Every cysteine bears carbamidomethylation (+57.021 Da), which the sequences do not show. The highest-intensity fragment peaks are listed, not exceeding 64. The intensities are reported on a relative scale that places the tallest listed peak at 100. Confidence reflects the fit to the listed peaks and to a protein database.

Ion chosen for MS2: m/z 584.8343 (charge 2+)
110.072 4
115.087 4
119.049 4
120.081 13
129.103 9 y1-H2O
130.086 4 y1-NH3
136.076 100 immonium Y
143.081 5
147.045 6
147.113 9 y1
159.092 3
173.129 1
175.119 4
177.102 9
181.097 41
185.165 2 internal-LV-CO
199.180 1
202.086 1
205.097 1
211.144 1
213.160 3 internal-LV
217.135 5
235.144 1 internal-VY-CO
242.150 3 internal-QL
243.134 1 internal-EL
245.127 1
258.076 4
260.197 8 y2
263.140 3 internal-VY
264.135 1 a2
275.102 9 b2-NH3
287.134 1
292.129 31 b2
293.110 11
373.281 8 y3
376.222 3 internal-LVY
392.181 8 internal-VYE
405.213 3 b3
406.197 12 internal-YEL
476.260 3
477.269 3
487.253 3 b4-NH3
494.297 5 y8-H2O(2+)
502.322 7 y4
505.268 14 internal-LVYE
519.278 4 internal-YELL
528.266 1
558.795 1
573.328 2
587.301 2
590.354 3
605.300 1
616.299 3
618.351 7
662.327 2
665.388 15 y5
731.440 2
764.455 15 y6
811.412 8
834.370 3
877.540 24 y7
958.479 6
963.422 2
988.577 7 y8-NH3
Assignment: YQLVYELLK
Estimated probability: 0.99
PTMs: none
Elemental formula: C57H89N11O15
Precursor mass error: +0.1 ppm
Intensity explained: 64%
Precursor neutral mass: 1167.654 Da
Residues the ladder does not order: Y1-Q2

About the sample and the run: Protease for the digest: trypsin. Instrument: Q Exactive.